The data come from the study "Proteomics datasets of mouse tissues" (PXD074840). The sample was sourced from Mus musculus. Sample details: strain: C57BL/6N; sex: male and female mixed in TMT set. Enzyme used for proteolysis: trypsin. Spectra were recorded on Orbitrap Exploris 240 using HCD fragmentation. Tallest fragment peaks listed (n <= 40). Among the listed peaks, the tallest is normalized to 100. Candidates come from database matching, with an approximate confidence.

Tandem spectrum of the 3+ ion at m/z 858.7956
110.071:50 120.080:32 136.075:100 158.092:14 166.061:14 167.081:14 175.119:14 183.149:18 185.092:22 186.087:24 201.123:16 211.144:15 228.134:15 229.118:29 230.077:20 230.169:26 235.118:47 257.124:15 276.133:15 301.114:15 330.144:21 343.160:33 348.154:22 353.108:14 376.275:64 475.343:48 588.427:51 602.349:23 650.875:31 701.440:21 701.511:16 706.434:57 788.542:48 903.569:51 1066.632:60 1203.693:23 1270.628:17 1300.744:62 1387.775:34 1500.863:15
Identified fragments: y1+ +K[TMT6plex] at 376.275, y2+ +V at 475.343, y3+ +L at 588.427, y4+ +L at 701.511, y5+ +S at 788.542, y6+ +D at 903.569, y7+ +Y at 1066.632, y8+ +H at 1203.693, y8++ at 602.349, y9+ +P at 1300.744, y9++ at 650.875, y10+ +S at 1387.775, y11+ +I at 1500.863, b2+ +LD at 229.118, b3+ +N at 343.160, a2+ at 201.123, NA-CO internal at 158.092, SP-H2O internal at 167.081, SP internal at 185.092, NA internal at 186.087, GAV internal at 228.134, DN internal at 230.077, PH internal at 235.118, QGA internal at 257.124, FQ internal at 276.133, DNA internal at 301.114, imm(H) at 110.071, imm(F) at 120.080, imm(Y) at 136.075, intact tag at 230.169
First choice: LDNASAFQGAVISPHYDSLLVK[TMT6plex]
Conf.: 0.99
PTMs: a TMT 6/10/11-plex tag on K22 | Chemical formula: C114[13C]4H185N28[15N]O35 | Monoisotopic mass: 2573.3692 Da | Precursor error: -1.7 ppm | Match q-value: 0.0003 | Measured neutral mass: 2573.365 Da | Order not fixed by the main ion series: L1-D2, A4-V11